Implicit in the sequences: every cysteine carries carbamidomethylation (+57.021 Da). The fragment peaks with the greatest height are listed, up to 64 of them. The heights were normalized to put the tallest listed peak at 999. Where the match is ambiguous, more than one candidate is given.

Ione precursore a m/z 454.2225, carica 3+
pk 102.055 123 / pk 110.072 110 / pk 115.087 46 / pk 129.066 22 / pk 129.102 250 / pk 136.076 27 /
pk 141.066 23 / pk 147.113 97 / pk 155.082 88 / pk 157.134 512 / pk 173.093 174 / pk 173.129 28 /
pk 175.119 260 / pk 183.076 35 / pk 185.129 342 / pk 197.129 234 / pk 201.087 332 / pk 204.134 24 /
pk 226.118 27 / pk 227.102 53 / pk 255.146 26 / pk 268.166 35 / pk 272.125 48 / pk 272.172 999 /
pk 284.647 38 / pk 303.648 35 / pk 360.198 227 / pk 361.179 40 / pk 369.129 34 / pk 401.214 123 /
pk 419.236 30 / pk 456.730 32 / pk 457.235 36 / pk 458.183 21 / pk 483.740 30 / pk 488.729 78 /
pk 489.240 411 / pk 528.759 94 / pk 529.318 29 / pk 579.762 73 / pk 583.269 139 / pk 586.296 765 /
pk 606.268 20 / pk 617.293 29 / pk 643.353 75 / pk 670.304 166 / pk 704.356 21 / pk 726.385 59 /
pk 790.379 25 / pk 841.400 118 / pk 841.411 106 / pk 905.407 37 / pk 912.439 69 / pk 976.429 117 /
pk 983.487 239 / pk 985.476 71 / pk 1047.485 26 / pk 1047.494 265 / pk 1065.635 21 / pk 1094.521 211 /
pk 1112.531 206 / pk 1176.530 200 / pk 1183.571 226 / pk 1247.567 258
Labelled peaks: 102.055 = imm E, 157.134 = a2, 175.119 = y1, 185.129 = b2, 255.146 = y2-NH3, 272.125 = internal AEA, 272.172 = y2, 401.214 = y3, 456.730 = y8-CH4SO++, 457.235 = y8-CH4SO++ M+1, 488.729 = y8++, 579.762 = y10-H2O++, 643.353 = y5, 726.385 = y6-CH4SO, 790.379 = y6, 841.411 = y7-CH4SO, 905.407 = y7, 983.487 = y9-CH4SO, 1047.485 = y9, 1112.531 = y10-CH4SO, 1176.530 = y10, 1183.571 = y11-CH4SO, 1247.567 = y11
Rank 1: IAEAADM(ox)NKEPR, high
Chemical formula: C55H93N17O21S
Calculated monoisotopic mass: 1359.6453 Da
Mass error: +0.3 ppm
Bonds covered: 10 of 11
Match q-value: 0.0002
Protein match: Paraflagellar rod component (Tb10.6k15.0810, Q38A18)
Protein positions: 595-606
Organism: Trypanosoma brucei
Precursor neutral mass: 1359.646 Da

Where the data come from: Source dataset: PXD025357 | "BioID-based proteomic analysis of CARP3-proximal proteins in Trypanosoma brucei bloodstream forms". The biological material was derived from Trypanosoma brucei. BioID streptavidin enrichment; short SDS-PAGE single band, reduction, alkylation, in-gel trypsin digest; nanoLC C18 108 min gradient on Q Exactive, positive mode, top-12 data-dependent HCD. Sample conditions: material: cells; time: bloodstream form. The enzyme used for digestion was trypsin. The mass spectrometer was Q Exactive. Fragment m/z values are singly charged equivalents where a charge could be assigned, and as recorded otherwise.